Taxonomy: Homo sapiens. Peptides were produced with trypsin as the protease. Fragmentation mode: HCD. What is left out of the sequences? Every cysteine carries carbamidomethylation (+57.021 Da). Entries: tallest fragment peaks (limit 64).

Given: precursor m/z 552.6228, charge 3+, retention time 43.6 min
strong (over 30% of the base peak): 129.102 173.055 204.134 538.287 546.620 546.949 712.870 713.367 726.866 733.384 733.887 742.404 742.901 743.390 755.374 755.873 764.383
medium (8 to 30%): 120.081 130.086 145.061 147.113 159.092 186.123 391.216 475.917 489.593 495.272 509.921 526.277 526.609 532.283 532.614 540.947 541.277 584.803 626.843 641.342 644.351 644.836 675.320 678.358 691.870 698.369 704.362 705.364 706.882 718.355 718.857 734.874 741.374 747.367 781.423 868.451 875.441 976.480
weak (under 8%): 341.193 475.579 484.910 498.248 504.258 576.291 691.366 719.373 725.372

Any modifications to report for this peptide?
Yes. Modification list: carbamylation on the N-terminus.

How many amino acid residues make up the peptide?
Number of residues: 13.

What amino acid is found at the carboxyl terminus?
Lysine (K)

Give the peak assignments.
120.081 = F immonium, 129.102 = y(1)-H2O, 130.086 = y(1)-NH3, 145.061 = a(1), 147.113 = y(1), 173.055 = b(1), 186.123 = y(2)-H2O, 204.134 = y(2), 341.193 = y(3), 391.216 = y(6) 2+, 495.272 = y(12) 3+, 546.620 = p-H2O 3+, 546.949 = p-NH3 3+, 576.291 = b(9)-NH3 2+, 584.803 = b(9) 2+, 675.320 = b(5), 698.369 = y(11)-NH3 2+, 706.882 = y(11) 2+, 718.355 = b(11)-NH3 2+, 718.857 = b(11)-NH3 2+ isotope, 726.866 = b(11) 2+, 733.887 = y(12)-NH3 2+, 742.404 = y(12) 2+, 742.901 = y(12) 2+ isotope, 755.374 = b(12) 2+, 755.873 = b(12) 2+ isotope, 781.423 = y(6), 868.451 = y(7), 875.441 = b(7)

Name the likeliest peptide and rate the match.
#1 (carb)-EAFRQLSHRFHGK	0.99